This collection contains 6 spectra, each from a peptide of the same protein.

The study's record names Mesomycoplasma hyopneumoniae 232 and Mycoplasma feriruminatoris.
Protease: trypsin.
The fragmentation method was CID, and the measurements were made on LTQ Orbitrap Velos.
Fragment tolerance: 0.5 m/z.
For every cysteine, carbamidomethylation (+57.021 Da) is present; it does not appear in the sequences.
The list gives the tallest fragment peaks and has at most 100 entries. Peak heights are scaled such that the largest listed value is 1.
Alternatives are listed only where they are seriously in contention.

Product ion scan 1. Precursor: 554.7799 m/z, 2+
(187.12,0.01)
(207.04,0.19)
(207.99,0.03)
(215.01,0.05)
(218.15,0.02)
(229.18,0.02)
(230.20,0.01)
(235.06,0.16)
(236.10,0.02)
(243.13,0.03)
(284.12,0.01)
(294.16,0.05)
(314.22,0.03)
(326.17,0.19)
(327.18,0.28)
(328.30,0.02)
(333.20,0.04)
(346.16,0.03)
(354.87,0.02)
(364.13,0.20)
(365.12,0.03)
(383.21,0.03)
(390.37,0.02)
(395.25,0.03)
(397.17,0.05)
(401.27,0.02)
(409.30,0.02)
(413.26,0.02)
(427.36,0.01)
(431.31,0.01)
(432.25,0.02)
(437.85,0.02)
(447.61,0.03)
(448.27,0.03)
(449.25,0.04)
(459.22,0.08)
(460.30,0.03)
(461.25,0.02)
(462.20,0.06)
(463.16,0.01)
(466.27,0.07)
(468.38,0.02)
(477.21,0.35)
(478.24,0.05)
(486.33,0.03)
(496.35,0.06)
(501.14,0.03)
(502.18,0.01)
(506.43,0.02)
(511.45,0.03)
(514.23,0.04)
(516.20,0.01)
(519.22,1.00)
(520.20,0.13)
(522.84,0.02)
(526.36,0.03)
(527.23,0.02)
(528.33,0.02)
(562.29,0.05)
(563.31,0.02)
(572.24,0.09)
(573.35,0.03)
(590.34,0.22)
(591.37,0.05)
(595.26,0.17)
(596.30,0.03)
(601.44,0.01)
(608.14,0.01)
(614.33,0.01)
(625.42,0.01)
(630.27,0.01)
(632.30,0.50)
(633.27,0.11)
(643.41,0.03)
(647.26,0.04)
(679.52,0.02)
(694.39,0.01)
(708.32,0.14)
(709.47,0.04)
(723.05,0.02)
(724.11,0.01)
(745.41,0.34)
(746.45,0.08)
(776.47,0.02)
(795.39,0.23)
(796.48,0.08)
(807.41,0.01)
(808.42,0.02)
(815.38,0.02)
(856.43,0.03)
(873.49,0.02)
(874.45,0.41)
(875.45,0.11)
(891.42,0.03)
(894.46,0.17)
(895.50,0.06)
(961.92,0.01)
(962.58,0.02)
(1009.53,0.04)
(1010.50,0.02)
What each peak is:
333.20,y3
462.20,y4
519.22,y5
632.30,y6
745.41,y7
874.45,y8
235.06,b2
364.13,b3
477.21,b4
590.34,b5
647.26,b6
776.47,b7
891.42,b8
501.14,y5-H2O
856.43,y8-H2O
346.16,b3-H2O
459.22,b4-H2O
572.24,b5-H2O
207.04,a2
449.25,a4
562.29,a5
365.12,b3 M+1
460.30,b4-H2O M+1
463.16,y4 M+1
478.24,b4 M+1
520.20,y5 M+1
573.35,b5-H2O M+1
591.37,b5 M+1
633.27,y6 M+1
746.45,y7 M+1
875.45,y8 M+1
Match: SFELIGEDAK (very strong)

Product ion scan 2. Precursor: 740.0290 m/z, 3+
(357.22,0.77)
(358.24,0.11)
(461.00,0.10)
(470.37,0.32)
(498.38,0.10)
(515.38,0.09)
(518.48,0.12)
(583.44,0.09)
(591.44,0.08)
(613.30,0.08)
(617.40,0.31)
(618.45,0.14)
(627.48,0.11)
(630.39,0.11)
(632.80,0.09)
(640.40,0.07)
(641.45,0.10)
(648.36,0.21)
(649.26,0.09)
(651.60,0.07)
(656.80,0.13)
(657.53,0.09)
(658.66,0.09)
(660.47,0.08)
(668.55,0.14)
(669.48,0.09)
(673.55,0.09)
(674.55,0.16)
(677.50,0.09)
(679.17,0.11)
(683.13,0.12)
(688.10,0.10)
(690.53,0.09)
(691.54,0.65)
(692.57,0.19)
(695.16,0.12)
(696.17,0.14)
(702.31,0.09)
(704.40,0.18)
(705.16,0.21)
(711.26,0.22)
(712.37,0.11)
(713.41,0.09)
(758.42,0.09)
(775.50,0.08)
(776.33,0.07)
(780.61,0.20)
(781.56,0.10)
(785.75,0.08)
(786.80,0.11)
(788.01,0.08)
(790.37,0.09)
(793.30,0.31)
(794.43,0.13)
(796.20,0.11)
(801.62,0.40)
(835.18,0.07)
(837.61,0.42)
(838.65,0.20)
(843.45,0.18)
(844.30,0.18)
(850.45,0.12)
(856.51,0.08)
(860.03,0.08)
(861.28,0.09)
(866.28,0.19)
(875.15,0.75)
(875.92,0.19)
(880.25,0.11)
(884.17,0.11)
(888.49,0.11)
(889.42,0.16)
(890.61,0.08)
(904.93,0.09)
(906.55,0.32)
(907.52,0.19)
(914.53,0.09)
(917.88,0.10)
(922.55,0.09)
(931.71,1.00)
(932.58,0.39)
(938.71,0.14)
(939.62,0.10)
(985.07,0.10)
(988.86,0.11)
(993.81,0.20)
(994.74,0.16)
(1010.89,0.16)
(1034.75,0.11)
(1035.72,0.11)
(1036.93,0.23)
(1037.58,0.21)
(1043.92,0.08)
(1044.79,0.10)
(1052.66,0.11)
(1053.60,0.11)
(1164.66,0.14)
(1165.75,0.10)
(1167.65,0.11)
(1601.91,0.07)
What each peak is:
357.22,y3
470.37,y4
617.40,y5
780.61,y6
837.61,y7
938.71,y8
1052.66,y9
591.44,y10++
656.80,y11++
515.38,b5
630.39,b6
793.30,b7
906.55,b8
1037.58,b9
691.54,b12++
1601.91,b14
801.62,b14++
875.15,b15++
931.71,b16++
1043.92,y18-H2O++
498.38,b5-NH3
613.30,b6-NH3
775.50,b7-H2O
889.42,b8-NH3
358.24,y3 M+1
618.45,y5 M+1
781.56,y6 M+1
794.43,b7 M+1
838.65,y7 M+1
890.61,b8-NH3 M+1
907.52,b8 M+1
939.62,y8 M+1
Match: LTDNADYLMENTGYFIPLK (very strong)

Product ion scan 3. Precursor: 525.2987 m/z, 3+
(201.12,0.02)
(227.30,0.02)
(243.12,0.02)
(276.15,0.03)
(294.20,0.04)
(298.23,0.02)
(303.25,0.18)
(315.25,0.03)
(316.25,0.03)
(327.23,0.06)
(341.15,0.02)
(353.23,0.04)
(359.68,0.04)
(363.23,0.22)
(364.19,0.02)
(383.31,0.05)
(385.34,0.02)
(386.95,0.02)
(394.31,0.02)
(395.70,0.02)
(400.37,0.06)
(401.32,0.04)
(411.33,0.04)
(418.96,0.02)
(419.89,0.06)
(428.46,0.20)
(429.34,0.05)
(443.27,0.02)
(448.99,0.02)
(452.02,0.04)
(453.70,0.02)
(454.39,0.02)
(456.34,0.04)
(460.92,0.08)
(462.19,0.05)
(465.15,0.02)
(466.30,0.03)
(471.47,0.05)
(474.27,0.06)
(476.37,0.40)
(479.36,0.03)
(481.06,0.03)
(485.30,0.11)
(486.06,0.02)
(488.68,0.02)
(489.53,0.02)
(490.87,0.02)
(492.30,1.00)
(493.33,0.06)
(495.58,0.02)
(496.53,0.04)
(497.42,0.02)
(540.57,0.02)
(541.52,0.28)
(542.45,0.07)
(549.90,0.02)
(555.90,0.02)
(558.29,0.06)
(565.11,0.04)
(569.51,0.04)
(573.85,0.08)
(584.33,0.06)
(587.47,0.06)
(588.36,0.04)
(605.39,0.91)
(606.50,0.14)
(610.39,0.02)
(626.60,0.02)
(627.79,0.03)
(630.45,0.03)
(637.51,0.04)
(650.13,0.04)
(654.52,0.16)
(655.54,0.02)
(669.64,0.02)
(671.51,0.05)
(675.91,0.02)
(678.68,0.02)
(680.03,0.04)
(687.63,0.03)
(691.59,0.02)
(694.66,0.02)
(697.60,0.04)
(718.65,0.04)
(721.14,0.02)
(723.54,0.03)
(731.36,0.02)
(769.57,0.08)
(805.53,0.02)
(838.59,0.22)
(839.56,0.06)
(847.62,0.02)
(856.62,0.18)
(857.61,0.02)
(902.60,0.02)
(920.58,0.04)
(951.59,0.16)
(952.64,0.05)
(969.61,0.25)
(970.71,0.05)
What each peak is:
363.23,y3
492.30,y4
605.39,y5
303.25,y5++
805.53,y7
920.58,y8
573.85,y10++
630.45,y11++
315.25,b3
428.46,b4
541.52,b5
654.52,b6
769.57,b7
856.62,b8
969.61,b9
485.30,b9++
474.27,y4-H2O
411.33,b4-NH3
637.51,b6-NH3
838.59,b8-H2O
951.59,b9-H2O
476.37,b9-H2O++
364.19,y3 M+1
429.34,b4 M+1
493.33,y4 M+1
542.45,b5 M+1
655.54,b6 M+1
857.61,b8 M+1
970.71,b9 M+1
Match: ISNIILDSLIESTR (very strong)

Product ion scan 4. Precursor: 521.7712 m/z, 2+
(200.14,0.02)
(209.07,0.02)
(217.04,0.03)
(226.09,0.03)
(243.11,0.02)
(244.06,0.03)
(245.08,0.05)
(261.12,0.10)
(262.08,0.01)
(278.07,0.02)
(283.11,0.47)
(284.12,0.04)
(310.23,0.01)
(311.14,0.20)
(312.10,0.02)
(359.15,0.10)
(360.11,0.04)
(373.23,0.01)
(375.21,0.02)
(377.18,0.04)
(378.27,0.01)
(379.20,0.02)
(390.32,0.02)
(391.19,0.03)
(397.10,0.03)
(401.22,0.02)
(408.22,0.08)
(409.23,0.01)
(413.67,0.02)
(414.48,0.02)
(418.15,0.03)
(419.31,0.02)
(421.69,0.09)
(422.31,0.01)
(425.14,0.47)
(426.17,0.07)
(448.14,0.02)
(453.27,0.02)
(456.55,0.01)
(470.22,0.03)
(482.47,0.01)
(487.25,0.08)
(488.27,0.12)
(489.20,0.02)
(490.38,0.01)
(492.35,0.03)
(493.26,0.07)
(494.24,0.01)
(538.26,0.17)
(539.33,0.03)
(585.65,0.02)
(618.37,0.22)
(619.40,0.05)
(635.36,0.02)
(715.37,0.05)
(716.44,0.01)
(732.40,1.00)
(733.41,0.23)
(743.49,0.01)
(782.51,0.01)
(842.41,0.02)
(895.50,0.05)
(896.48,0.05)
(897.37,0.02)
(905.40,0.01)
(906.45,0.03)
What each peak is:
261.12,y2
618.37,y5
732.40,y6
895.50,y7
311.14,b2
425.14,b3
538.26,b4
391.19,y3-NH3
487.25,y4-H2O
488.27,y4-NH3
715.37,y6-NH3
283.11,a2
397.10,a3
426.17,b3 M+1
489.20,y4-NH3 M+1
539.33,b4 M+1
619.40,y5 M+1
716.44,y6-NH3 M+1
733.41,y6 M+1
Match: FYNIPFNK (very strong)

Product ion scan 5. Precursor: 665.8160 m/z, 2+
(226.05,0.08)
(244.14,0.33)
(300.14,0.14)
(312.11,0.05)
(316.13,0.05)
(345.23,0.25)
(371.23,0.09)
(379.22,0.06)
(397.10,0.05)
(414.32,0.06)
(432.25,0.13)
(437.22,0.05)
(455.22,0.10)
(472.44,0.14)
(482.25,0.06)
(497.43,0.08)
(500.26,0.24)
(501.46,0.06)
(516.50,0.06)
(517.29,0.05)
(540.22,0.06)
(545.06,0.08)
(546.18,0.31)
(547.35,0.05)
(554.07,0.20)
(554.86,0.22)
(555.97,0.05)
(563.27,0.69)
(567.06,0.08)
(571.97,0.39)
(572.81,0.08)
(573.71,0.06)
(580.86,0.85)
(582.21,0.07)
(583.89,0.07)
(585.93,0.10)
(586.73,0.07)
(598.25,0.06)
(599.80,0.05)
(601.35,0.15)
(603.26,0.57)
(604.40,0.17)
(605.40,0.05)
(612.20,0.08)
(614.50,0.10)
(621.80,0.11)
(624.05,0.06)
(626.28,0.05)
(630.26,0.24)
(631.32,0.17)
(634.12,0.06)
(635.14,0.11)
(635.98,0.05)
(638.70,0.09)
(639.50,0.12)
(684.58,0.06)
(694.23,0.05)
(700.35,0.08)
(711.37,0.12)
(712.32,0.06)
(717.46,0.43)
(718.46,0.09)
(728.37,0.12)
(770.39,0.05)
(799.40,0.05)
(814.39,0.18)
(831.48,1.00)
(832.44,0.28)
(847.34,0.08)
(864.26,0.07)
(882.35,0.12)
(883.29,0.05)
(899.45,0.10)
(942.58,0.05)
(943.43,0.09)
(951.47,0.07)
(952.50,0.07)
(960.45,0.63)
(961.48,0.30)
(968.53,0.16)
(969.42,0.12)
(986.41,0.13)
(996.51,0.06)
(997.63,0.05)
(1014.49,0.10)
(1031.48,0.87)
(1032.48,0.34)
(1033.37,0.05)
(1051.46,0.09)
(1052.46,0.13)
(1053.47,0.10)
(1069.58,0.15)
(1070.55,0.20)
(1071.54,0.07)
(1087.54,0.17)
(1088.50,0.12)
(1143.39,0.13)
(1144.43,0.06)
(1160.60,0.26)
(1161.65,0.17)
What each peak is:
244.14,y2
345.23,y3
432.25,y4
546.18,y5
603.26,y6
717.46,y7
831.48,y8
960.45,y9
1031.48,y10
516.50,y10++
1160.60,y11
580.86,y11++
630.26,y12++
300.14,b3
371.23,b4
500.26,b5
728.37,b7
899.45,b9
986.41,b10
1087.54,b11
414.32,y4-H2O
814.39,y8-NH3
942.58,y9-H2O
943.43,y9-NH3
1014.49,y10-NH3
482.25,b5-H2O
711.37,b7-NH3
882.35,b9-NH3
968.53,b10-H2O
1069.58,b11-H2O
1070.55,b11-NH3
700.35,y7-NH3 or a7
501.46,b5 M+1
547.35,y5 M+1
604.40,y6 M+1
712.32,b7-NH3 M+1
718.46,y7 M+1
832.44,y8 M+1
883.29,b9-NH3 M+1
961.48,y9 M+1
1032.48,y10 M+1
1071.54,b11-NH3 M+1
1088.50,b11 M+1
1161.65,y11 M+1
Match: AVEAENNGNSTPK (very strong)

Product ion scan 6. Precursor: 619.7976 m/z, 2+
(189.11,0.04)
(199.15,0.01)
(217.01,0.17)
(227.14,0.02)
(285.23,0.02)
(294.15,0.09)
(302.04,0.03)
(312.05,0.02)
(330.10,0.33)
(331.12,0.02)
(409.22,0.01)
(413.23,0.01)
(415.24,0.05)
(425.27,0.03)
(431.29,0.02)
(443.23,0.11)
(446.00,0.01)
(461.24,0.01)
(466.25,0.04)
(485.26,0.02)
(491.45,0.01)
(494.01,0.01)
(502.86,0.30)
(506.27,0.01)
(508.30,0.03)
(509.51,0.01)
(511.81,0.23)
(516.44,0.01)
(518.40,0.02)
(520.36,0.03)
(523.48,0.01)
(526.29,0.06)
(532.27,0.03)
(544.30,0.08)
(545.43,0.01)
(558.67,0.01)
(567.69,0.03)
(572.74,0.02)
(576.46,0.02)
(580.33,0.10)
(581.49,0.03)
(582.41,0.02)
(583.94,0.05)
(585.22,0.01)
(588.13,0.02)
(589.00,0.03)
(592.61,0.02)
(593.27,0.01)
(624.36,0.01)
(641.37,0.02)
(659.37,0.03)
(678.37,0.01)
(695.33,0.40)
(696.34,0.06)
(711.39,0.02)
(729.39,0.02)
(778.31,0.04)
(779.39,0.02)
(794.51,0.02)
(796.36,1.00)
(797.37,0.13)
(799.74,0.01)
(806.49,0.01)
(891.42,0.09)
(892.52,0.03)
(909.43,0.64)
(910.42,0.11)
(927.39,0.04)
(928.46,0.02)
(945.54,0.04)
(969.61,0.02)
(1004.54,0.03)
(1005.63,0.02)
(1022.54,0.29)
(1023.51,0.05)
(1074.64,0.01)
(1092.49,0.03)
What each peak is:
294.15,y2
466.25,y4
580.33,y5
695.33,y6
796.36,y7
909.43,y8
1022.54,y9
511.81,y9++
217.01,b2
330.10,b3
443.23,b4
544.30,b5
659.37,b6
945.54,b9
1092.49,b10
778.31,y7-H2O
891.42,y8-H2O
1004.54,y9-H2O
502.86,y9-H2O++
425.27,b4-H2O
526.29,b5-H2O
927.39,b9-H2O
189.11,a2
302.04,a3
415.24,a4
545.43,b5 M+1
581.49,y5 M+1
696.34,y6 M+1
797.37,y7 M+1
892.52,y8-H2O M+1
910.42,y8 M+1
1005.63,y9-H2O M+1
1023.51,y9 M+1
Match: SEILTDNGDFK (very strong)

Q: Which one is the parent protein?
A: Lipoprotein B (mhp390, Q600R4, Mesomycoplasma hyopneumoniae).

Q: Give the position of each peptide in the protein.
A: FYNIPFNK (156-163), AVEAENNGNSTPK (200-212), LTDNADYLMENTGYFIPLK (463-481), SFELIGEDAK (513-522), SEILTDNGDFK (557-567), ISNIILDSLIESTR (571-584).

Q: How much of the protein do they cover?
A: They cover 12% of the protein, 75 of its 604 residues.